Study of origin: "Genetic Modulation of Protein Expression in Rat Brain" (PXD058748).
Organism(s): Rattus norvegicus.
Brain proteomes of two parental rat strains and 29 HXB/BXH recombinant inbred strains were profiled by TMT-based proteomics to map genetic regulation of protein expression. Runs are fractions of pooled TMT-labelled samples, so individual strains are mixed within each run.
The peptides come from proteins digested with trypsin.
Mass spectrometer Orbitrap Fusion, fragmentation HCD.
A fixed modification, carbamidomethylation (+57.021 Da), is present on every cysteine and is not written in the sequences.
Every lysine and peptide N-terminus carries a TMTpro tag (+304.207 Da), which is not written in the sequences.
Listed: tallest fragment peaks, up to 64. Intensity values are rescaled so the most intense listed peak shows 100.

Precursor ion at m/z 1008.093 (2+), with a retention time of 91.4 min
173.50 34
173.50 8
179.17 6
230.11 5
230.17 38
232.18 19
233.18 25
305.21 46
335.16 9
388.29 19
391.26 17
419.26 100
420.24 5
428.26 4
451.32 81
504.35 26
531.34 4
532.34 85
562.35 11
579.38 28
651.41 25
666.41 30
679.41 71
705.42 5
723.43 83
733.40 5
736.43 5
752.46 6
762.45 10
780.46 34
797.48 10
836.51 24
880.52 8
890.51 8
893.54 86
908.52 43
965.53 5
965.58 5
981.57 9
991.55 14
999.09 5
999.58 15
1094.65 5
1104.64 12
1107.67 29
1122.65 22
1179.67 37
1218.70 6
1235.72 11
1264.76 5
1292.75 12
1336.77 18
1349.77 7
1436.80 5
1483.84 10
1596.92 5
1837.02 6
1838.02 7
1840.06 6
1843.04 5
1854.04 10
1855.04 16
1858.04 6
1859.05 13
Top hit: NLFTQTLGLGSQK
Estimated probability: 0.99
Calculated monoisotopic mass: 2014.1708 Da
Share of listed intensity explained: 79%
Backbone bonds with an ion: 11 of 12
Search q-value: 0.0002
Taxon: Rattus norvegicus
Neutral mass: 2014.171 Da
Stretches of unproven order: T6-L7
Ions assigned: 230.11 internal TQ, 305.21 cleaved tag, 391.26 a1, 419.26 b1, 451.32 y1, 504.35 a2, 532.34 b2, 562.35 y2-NH3, 579.38 y2, 651.41 a3, 666.41 y3, 679.41 b3, 705.42 y4-H2O, 723.43 y4, 752.46 a4, 762.45 b4-H2O, 780.46 b4, 836.51 y5, 880.52 a5, 890.51 b5-H2O, 893.54 y6, 908.52 b5, 991.55 b6-H2O, 999.09 prec-H2O++, 999.58 prec-NH3++, 1094.65 a7, 1104.64 b7-H2O, 1107.67 y8, 1122.65 b7, 1179.67 b8, 1218.70 y9-NH3, 1235.72 y9, 1264.76 a9, 1292.75 b9, 1336.77 y10, 1349.77 b10, 1436.80 b11, 1483.84 y11, 1596.92 y12